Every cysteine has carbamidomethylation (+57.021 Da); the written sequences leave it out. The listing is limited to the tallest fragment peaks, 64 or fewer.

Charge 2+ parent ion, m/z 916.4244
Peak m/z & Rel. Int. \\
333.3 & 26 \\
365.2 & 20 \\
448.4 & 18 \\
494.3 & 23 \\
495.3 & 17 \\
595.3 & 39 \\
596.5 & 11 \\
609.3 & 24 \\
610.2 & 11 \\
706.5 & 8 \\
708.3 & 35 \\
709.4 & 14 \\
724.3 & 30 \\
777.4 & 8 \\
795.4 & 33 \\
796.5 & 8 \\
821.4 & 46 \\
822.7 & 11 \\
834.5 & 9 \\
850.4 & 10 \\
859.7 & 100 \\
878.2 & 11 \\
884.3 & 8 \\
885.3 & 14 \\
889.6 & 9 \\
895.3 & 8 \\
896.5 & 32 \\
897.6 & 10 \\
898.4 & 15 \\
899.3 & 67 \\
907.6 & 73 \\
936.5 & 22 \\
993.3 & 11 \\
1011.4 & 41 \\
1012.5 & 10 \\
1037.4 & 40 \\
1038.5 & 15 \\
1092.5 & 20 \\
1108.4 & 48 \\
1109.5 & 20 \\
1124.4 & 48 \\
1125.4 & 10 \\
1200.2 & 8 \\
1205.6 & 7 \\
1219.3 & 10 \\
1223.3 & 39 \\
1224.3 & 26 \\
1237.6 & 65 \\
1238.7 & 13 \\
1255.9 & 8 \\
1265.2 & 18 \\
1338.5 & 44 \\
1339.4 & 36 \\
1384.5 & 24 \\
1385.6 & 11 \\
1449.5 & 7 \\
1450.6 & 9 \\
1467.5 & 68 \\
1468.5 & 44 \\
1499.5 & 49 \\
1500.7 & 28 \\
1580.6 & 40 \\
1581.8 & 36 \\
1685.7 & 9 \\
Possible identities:
- GGHLEDDATDLLFDGEK: 99%
PTMs: none
Formula: C78H118N20O31
Bonds covered: 14 of 16
Observed mass: 1830.834 Da
Residues the ladder does not order: G15-E16
Fragment annotation:
- y3, 333.3
- y4, 448.4
- y5, 595.3
- y6, 708.3
- y7, 821.4
- y8, 936.5
- y9, 1037.4
- y10, 1108.4
- y11, 1223.3
- y12, 1338.5
- y13, 1467.5
- y14, 1580.6
- y15(2+), 859.7
- b4, 365.2
- b5, 494.3
- b6, 609.3
- b7, 724.3
- b8, 795.4
- b9, 896.5
- b10, 1011.4
- b11, 1124.4
- b12, 1237.6
- b13, 1384.5
- b14, 1499.5
- b16, 1685.7
- y11-H2O, 1205.6
- y13-H2O, 1449.5
- y13-NH3, 1450.6
- y15-H2O(2+), 850.4
- b7-H2O, 706.5
- b8-H2O, 777.4
- b10-H2O, 993.3
- parent-H2O(2+), 907.6
- b6 isotope, 610.2
- y6 isotope, 709.4
- b8 isotope, 796.5
- b9 isotope, 897.6
- b10 isotope, 1012.5
- y9 isotope, 1038.5
- y10 isotope, 1109.5
- b11 isotope, 1125.4
- y11 isotope, 1224.3
- b12 isotope, 1238.7
- y12 isotope, 1339.4
- b13 isotope, 1385.6
- y13 isotope, 1468.5
- b14 isotope, 1500.7

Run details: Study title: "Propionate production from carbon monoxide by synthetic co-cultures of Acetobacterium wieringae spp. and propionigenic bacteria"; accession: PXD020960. The study's record names Acetobacterium wieringae and Anaerotignum neopropionicum DSM 3847. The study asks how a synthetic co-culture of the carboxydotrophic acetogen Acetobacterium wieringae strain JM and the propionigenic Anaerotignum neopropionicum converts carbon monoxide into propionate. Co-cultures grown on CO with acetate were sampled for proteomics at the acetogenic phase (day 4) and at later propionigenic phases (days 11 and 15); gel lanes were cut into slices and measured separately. Experimental condition: strain: Acetobacterium wieringae strain JM + Anaerotignum neopropionicum DSM 3847; material: cell pellet; treatment: carbon monoxide with 20 mM acetate; medium: basal medium with 1 mM formate, 0.1 g/L yeast extract, 20 mM acetate, CO/N2/CO2 (50:30:20) headspace; time: day 15; extract: SDS lysate, in-gel trypsin digest; fraction: gel slice 1. Proteins were cut into peptides with trypsin. The spectra come from LTQ Orbitrap, and fragmentation was by CID. Fragments were measured at unit resolution, so match them within 0.5 m/z.